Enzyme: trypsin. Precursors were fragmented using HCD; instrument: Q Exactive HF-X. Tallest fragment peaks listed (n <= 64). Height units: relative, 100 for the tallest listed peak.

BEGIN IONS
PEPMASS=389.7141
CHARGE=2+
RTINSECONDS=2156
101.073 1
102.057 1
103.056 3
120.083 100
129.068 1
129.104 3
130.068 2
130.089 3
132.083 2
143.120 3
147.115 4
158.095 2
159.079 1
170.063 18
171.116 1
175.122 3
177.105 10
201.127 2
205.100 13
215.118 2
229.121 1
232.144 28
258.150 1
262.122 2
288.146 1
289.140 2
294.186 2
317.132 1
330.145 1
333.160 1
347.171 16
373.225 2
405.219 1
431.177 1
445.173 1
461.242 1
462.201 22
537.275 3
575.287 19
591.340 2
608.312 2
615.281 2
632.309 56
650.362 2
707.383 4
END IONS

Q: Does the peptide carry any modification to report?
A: No, none to report.

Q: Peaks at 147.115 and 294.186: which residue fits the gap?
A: The spacing comes out at 147.071. That corresponds to phenylalanine (F), residue mass 147.068.

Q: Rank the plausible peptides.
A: AGLDQFK [0.95]

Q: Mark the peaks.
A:
* 101.073 = a2
* 120.083 = immonium F
* 129.068 = b2
* 129.104 = y1-H2O
* 130.089 = y1-NH3
* 143.120 = GL-CO internal
* 147.115 = y1
* 171.116 = GL internal
* 201.127 = LD-CO internal
* 229.121 = LD internal
* 294.186 = y2
* 405.219 = y3-NH3
* 537.275 = y4
* 615.281 = b6-NH3
* 632.309 = b6
* 650.362 = y5
* 707.383 = y6

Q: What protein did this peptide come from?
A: Probable cadmium-transporting ATPase (CNY62_07140, A0A1D2KXA6, Brochothrix thermosphacta), residues 563 to 569; the same sequence is also encoded elsewhere (other genes: 1).

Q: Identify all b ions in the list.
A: b2 and b6.